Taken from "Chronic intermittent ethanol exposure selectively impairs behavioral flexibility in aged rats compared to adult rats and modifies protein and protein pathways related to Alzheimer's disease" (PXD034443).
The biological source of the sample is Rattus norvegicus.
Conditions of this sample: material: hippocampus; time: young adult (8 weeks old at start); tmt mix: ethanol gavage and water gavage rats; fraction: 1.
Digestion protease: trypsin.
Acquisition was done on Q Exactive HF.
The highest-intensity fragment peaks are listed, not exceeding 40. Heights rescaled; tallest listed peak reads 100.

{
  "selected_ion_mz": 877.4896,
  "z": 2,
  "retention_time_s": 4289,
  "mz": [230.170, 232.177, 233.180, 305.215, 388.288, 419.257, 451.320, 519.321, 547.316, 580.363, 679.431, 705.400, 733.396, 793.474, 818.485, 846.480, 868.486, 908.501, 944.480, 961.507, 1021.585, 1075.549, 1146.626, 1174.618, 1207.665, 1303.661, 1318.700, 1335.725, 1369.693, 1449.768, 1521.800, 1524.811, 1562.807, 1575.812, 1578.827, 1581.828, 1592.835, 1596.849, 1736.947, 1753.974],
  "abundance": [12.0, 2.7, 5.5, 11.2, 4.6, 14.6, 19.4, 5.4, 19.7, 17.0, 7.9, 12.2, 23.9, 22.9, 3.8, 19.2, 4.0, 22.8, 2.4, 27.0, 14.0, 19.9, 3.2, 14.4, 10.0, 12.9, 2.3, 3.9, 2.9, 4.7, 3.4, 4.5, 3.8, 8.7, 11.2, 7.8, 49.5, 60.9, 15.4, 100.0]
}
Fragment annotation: 451.32 y1, 580.36 y2, 679.43 y3, 793.47 y4, 908.50 y5, 1021.59 y6, 1207.67 y7, 1335.73 y8, 419.26 b1, 547.32 b2, 733.40 b3, 846.48 b4, 961.51 b5, 1075.55 b6, 1174.62 b7, 1303.66 b8, 1318.70 y8-NH3, 944.48 b5-NH3, 519.32 a2, 705.40 a3, 818.49 a4, 1146.63 a7, 868.49 parent-H2O(2+), 1753.97 parent, 305.22 intact tag
ID: [TMTpro]-NQWIDNVEK[TMTpro] [near certain]
Modified residues: a TMTpro tag on the N-terminus and a TMTpro tag on K9
Elemental formula: C66[13C]14H126N16[15N]4O23
Theoretical neutral mass: 1752.9656 Da
Error: -0.5 ppm
Intensity explained: 68%
Bond coverage: 8 of 8
Species: Rattus norvegicus
Observed mass: 1752.965 Da
Stretches of unproven order: none